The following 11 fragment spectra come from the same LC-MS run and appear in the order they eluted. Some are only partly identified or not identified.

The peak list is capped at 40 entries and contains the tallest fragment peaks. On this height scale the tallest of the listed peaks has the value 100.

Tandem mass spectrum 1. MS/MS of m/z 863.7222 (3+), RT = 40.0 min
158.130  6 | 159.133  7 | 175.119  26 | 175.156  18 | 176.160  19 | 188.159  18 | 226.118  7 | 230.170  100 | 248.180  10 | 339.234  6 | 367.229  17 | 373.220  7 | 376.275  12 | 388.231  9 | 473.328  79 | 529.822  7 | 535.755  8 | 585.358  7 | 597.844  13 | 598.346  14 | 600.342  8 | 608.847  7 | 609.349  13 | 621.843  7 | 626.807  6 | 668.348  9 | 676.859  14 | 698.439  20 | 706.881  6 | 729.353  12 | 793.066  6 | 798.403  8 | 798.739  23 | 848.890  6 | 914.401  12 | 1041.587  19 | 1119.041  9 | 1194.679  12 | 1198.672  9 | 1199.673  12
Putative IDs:
1. [+229.1629]-HSANC[+57.0215]DRLS[+79.9663]ESSAS[+79.9663]PQPK[+229.1629]: 0.45
2. [+229.1629]-HSANC[+57.0215]DRLS[+79.9663]ESS[+79.9663]ASPQPK[+229.1629]: 0.15
3. [+229.1629]-HSANC[+57.0215]DRLS[+79.9663]ES[+79.9663]SASPQPK[+229.1629]: 0.15
4. anything else: 0.25
Identified fragments (top candidate):
cleaved tag	230.170
a1	339.234
b1	367.229
y1	376.275
y2	473.328
b7++	535.755
b9-H3PO4++	626.807
y4	698.439
b6	914.401

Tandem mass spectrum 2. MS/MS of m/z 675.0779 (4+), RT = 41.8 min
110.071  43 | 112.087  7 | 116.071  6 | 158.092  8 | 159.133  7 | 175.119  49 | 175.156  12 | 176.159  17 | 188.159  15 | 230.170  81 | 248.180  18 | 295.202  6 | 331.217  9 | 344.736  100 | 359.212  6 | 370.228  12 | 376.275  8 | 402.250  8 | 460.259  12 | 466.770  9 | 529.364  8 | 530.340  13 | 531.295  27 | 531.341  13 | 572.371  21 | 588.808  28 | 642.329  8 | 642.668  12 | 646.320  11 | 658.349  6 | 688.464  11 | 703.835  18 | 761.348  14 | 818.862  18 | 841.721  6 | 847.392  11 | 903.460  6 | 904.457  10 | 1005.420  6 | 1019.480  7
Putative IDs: no peptide assigned

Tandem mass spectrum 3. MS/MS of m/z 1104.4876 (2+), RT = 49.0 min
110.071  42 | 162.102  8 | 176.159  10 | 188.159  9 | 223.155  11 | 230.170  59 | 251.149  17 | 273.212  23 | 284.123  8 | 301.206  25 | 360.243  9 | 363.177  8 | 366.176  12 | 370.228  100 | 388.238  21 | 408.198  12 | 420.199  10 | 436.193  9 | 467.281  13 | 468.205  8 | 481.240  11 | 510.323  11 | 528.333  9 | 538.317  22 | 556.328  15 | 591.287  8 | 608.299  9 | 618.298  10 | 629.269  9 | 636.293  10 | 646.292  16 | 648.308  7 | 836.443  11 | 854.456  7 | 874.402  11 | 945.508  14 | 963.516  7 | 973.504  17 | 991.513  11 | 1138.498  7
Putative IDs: unassigned

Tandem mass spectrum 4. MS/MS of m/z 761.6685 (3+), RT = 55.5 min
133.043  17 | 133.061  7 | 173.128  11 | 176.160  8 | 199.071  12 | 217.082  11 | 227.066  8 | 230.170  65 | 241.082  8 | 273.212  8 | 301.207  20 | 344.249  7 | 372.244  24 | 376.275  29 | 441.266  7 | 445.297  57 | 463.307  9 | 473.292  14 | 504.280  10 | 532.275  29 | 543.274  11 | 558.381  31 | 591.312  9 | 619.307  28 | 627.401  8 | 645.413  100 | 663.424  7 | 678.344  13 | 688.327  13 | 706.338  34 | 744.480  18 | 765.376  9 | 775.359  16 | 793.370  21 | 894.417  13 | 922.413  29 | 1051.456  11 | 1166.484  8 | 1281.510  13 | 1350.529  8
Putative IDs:
1. [+229.1629]-AAC[+57.0215]SSSEEDDC[+57.0215]VSLS[+79.9663]K[+229.1629]: 0.99
Monoisotopic mass: 2281.9849 Da
Cleavages seen: 12 of 15
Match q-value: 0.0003
Protein: Mitochondrial fission regulator 1-like (MTFR1L, Q9H019)
Identified fragments:
immonium C(cam)	133.043
int SE-H2O	199.071
int SE	217.082
cleaved tag	230.170
a1	273.212
b1	301.207
a2	344.249
b2	372.244
y1	376.275
y2-H3PO4	445.297
a3	504.280
b3	532.275
y2	543.274
y3-H3PO4	558.381
a4	591.312
b4	619.307
y4-H3PO4	645.413
a5	678.344
b5-H2O	688.327
b5	706.338
y5-H3PO4	744.480
a6	765.376
b6-H2O	775.359
b6	793.370
a7	894.417
b7	922.413
b8	1051.456
b9	1166.484
b10	1281.510

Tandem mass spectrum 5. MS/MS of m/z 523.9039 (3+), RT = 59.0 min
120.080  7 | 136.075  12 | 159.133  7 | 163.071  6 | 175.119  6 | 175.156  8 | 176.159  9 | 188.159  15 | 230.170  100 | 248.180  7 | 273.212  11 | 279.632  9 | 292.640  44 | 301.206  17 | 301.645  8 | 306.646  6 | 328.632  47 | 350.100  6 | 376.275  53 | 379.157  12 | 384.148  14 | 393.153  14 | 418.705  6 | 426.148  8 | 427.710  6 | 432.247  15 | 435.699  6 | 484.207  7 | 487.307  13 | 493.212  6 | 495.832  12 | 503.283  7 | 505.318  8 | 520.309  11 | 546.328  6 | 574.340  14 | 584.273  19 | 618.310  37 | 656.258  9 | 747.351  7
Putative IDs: unassigned

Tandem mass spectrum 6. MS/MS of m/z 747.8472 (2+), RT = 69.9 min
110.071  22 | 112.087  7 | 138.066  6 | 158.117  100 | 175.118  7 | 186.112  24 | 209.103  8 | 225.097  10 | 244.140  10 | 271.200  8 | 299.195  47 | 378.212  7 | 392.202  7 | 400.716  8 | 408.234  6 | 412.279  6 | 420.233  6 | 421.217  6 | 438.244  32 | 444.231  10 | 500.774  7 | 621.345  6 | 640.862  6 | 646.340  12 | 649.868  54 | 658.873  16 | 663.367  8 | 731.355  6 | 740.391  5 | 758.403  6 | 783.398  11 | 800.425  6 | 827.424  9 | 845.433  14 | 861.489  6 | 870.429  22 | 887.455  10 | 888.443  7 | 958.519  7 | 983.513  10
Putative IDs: no peptide assigned

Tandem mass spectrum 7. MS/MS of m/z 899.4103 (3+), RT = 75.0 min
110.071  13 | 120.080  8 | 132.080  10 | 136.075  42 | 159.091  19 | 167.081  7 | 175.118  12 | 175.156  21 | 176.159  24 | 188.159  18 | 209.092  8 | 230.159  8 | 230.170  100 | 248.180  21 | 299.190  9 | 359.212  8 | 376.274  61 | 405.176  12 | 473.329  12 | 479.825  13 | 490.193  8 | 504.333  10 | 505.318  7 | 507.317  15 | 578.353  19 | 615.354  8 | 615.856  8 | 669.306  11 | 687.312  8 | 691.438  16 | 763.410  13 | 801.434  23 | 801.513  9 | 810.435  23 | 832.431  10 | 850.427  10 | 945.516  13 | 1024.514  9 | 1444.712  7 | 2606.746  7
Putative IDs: unidentified

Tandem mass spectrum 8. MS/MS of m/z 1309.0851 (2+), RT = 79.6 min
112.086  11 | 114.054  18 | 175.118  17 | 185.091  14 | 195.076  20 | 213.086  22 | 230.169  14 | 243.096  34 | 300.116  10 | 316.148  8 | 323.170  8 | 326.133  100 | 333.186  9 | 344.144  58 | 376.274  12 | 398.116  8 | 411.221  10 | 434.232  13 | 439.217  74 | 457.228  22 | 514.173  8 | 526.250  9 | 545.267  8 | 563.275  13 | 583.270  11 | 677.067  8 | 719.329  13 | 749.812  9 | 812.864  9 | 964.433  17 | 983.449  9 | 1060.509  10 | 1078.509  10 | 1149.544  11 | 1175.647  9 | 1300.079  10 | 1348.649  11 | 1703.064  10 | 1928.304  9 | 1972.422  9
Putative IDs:
1. [+42.0106]-AETLSGLGDSGAAGAAALSSASS[+79.9663]ETGTR: 0.60
2. [+42.0106]-AETLSGLGDSGAAGAAALSSAS[+79.9663]SETGTR: 0.25
3. anything else: 0.15
Identified fragments (top candidate):
immonium R-NH3	112.086
b1	114.054
y1	175.118
b2	243.096
a3	316.148
b3-H2O	326.133
y3	333.186
b3	344.144
y4	434.232
b4-H2O	439.217
b4	457.228
b5-H2O	526.250
y5-H2O	545.267
y5	563.275
b6-H2O	583.270
y7-H3PO4	719.329
y10-H3PO4	964.433
precursor-H2O++	1300.079

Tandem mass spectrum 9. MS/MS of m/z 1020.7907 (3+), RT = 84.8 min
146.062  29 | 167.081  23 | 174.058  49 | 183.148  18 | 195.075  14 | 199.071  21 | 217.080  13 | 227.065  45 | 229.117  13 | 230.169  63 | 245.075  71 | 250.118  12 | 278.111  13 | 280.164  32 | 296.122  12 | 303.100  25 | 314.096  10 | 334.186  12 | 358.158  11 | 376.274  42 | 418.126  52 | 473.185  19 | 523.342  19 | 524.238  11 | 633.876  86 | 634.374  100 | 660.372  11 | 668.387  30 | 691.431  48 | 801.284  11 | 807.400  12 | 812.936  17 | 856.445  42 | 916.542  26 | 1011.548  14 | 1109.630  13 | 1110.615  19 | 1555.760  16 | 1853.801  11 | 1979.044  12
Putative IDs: unknown

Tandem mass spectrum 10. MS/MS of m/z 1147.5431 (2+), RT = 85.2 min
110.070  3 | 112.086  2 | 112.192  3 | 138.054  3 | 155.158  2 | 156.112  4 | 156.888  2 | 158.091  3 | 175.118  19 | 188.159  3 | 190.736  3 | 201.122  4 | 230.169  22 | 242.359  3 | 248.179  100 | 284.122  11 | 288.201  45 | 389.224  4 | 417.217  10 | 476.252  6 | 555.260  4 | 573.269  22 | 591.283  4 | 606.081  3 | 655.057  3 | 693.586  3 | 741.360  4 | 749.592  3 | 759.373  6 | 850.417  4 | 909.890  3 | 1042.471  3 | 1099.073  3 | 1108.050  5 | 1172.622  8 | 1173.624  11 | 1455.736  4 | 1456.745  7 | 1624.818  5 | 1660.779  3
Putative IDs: unknown

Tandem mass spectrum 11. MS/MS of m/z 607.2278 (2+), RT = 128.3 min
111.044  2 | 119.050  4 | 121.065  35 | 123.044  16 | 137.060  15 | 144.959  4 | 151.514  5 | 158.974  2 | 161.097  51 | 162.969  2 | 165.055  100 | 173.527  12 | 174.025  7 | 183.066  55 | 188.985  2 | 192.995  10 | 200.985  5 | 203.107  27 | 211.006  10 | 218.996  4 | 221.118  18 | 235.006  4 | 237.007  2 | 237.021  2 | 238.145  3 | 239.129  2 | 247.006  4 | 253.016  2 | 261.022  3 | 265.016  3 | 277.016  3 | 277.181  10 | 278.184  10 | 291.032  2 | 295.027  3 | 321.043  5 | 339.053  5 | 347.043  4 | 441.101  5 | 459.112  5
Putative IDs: no reliable match

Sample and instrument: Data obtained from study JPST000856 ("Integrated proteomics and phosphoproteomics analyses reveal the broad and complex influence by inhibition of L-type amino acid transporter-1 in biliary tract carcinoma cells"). Sampled organism(s): Homo sapiens. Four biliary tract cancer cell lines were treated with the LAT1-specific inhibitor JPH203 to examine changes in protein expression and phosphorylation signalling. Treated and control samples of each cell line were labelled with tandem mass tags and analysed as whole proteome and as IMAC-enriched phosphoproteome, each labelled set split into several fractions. The sample: strain: KKU-213; material: biliary tract cancer cells; extract: IMAC phosphopeptide enrichment. Enzyme: trypsin. Mass spectrometer used: Q Exactive.